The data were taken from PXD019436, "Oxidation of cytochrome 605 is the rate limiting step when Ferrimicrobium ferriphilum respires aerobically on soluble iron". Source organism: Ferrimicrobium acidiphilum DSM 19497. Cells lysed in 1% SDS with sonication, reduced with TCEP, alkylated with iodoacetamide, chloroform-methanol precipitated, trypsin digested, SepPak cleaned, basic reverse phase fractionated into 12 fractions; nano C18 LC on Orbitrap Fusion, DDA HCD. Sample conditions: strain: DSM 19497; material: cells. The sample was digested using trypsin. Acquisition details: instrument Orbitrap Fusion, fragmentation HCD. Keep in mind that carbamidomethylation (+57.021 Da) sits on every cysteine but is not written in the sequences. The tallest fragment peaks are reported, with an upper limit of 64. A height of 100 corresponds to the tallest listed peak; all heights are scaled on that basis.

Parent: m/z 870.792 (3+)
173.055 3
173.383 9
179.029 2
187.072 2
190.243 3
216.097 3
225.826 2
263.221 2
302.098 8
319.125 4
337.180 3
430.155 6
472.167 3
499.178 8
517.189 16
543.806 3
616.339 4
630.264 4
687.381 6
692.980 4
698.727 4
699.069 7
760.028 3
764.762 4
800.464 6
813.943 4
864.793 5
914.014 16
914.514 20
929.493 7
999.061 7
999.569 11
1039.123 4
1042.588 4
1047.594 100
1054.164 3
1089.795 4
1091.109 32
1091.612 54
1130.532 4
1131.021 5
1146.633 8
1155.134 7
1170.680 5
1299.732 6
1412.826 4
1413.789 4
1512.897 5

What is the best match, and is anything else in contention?
DGEQSPGISLDVLEKLEIAEQLAR
Confidence: 0.99
Other candidates: n/a

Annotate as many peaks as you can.
y5	616.339
y6	687.381
y7	800.464
y8	929.493
y9	1042.588
y10	1170.680
y11	1299.732
y12	1412.826
y16^2	914.014
y18^2	999.061
y19^2	1047.594
y20^2	1091.109
y21^2	1155.134
b2	173.055
b3	302.098
b4	430.155
b5	517.189
y21-NH3^2	1146.633
b5-H2O	499.178
prec-H2O^3	864.793
internal GE	187.072
internal QS	216.097
y16^2 M+1	914.514
y18^2 M+1	999.569
y20^2 M+1	1091.612

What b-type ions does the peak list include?
b2, b3, b4 and b5.

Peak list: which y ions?
y5, y6, y7, y8, y9, y10, y11, y12, y16, y18, y19, y20 and y21.

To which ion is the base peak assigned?
m/z 1047.594: y19^2, the last 19 residues (PGISLDVLEKLEIAEQLAR), charge 2+.

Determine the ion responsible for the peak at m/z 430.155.
m/z 430.155 is b4: the first 4 residues (DGEQ), charge 1+.